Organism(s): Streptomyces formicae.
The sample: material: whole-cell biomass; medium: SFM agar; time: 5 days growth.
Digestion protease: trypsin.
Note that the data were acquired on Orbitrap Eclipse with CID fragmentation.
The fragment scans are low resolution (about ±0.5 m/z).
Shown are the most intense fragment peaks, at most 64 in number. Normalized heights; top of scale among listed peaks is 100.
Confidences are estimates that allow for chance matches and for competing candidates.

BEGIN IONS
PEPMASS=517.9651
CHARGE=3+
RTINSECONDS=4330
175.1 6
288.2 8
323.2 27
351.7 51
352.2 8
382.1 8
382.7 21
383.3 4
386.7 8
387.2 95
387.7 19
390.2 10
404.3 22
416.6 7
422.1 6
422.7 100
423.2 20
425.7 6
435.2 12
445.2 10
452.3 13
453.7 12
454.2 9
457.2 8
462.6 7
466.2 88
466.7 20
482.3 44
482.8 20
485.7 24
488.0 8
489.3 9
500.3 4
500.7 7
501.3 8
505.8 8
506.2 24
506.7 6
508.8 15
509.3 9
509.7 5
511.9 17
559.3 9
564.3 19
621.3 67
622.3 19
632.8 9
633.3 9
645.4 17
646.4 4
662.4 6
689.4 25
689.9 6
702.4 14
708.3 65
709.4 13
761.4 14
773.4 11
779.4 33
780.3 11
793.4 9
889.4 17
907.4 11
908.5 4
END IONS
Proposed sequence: [+304.2071]-VIQGAASGEFLR
Probability: 0.99
Not ruled out: none
Mods: a TMTpro tag on the N-terminus; Calculated monoisotopic mass: 1550.8741 Da; Error: -0.4 ppm; Matched intensity: 66%; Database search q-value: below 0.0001
Peaks accounted for: y1 = 175.1, y2 = 288.2, y3 = 435.2, y4 = 564.3, y5 = 621.3, y6 = 708.3, y7 = 779.4, y7++ = 390.2, y8++ = 425.7, y9 = 907.4, y9++ = 454.2, b1 = 404.3, b3 = 645.4, b4 = 702.4, b4++ = 351.7, b5 = 773.4, b5++ = 387.2, b6++ = 422.7, b7++ = 466.2, b9++ = 559.3, b10++ = 632.8, b11++ = 689.4, y7-H2O = 761.4, y9-H2O = 889.4, a2 = 489.3, p-H2O+++ = 511.9, y5 isotope = 622.3, b3 isotope = 646.4, y6 isotope = 709.4, y7 isotope = 780.3, y9 isotope = 908.5